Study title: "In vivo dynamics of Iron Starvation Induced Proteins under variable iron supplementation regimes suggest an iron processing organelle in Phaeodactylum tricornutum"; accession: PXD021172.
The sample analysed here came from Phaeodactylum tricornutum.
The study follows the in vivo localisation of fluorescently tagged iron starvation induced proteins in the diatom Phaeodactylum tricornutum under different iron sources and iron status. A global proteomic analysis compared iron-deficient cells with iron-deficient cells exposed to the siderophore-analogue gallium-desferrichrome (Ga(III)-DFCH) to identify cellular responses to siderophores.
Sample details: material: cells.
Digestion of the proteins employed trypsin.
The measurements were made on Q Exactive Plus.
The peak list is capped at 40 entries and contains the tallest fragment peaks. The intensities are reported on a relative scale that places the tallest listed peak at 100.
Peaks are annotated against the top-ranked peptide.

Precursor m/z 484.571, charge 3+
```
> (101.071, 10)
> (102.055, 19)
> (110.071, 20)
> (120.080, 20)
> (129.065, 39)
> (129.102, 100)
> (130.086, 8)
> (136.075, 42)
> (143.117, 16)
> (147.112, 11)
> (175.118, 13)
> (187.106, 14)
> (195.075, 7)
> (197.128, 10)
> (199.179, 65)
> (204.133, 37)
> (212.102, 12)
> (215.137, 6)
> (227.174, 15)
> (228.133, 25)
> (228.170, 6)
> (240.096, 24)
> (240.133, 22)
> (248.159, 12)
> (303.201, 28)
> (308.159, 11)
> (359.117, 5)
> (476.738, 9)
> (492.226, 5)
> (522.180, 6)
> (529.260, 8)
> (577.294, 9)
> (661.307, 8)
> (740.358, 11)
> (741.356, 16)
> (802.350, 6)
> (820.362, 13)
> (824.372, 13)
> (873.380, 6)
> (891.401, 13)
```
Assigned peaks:
101.071 → imm Q
102.055 → a1
129.102 → y1-H2O
130.086 → y1-NH3
136.075 → imm Y
147.112 → y1
228.170 → y2-H2O
240.096 → b2-H2O
476.738 → y7++
529.260 → y4-NH3
661.307 → y5
824.372 → y6
Sequence: EQIEKYDQD[+57.0215]VK [30%]
Observed mass: 1450.691 Da